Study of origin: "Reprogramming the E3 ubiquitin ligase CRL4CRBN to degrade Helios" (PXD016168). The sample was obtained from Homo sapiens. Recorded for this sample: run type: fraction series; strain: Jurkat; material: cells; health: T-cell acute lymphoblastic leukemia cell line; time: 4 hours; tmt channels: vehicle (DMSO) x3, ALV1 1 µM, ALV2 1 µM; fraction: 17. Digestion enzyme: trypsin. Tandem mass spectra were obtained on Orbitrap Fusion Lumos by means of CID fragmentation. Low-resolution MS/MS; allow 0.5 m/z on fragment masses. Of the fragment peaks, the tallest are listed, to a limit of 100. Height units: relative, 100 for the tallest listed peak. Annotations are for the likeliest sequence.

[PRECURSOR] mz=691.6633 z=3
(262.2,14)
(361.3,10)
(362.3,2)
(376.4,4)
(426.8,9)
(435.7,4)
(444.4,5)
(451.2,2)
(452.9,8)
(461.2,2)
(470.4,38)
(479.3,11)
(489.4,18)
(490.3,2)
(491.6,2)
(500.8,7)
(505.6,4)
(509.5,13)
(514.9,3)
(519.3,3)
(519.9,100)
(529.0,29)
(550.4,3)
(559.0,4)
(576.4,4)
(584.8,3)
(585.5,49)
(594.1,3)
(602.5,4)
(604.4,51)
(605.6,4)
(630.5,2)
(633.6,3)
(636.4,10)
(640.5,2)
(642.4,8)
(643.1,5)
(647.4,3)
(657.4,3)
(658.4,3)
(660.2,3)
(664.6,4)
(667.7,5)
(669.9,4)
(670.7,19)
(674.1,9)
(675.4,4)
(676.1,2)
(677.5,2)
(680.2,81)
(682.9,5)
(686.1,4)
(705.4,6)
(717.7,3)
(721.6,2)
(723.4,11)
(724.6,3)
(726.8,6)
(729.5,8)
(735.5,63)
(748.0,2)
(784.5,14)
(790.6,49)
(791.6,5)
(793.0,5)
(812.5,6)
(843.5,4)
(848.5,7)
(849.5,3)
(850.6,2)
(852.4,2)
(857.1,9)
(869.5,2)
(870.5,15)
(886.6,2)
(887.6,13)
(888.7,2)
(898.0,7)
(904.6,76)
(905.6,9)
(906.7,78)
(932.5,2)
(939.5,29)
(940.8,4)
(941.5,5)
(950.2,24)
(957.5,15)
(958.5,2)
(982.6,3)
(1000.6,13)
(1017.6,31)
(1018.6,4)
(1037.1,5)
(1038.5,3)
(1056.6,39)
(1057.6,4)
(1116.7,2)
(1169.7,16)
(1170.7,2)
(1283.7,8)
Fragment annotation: 262.2 is y(2) +SR | 361.3 is y(3) +V | 489.4 is y(4) +Q | 604.4 is y(5) +D | 790.6 is y(6) +W | 904.6 is y(7) +N | 452.9 is y(7)++ | 1017.6 is y(8) +L | 509.5 is y(8)++ | 1116.7 is y(9) +V | 559.0 is y(9)++ | 602.5 is y(10)++ +S | 676.1 is y(11)++ +F | 636.4 is b(3) +[+229.1629]-DC[+57.0215]M | 723.4 is b(4) +S | 870.5 is b(5) +F | 957.5 is b(6) +S | 479.3 is b(6)++ | 1056.6 is b(7) +V | 529.0 is b(7)++ | 1169.7 is b(8) +L | 585.5 is b(8)++ | 1283.7 is b(9) +N | 735.5 is b(10)++ +W | 857.1 is b(12)++ +DQ | 906.7 is b(13)++ +V | 950.2 is b(14)++ +S | 887.6 is y(7)-NH3 | 705.4 is b(4)-H2O | 852.4 is b(5)-H2O | 939.5 is b(6)-H2O | 1038.5 is b(7)-H2O | 519.9 is b(7)-H2O++ | 362.3 is y(3) iso1 | 490.3 is y(4) iso1 | 605.6 is y(5) iso1 | 791.6 is y(6) iso1 | 888.7 is y(7)-NH3 iso1 | 905.6 is y(7) iso1 | 958.5 is b(6) iso1 | 1018.6 is y(8) iso1 | 1057.6 is b(7) iso1 | 1170.7 is b(8) iso1
Assignment: [+229.1629]-DC[+57.0215]MSFSVLNWDQVSR (confident, 99%)
Modifications: a TMT 6/10/11-plex tag on the N-terminus and carbamidomethylation on C2
Formula: C86[13C]4H138N23[15N]O28S2
Theoretical neutral mass: 2071.9658 Da
Error: +1.1 ppm
Share of listed intensity explained: 69%
Bonds covered: 12 of 14
From protein: Terminal nucleotidyltransferase 5C (TENT5C, Q5VWP2)
Measured neutral mass: 2071.968 Da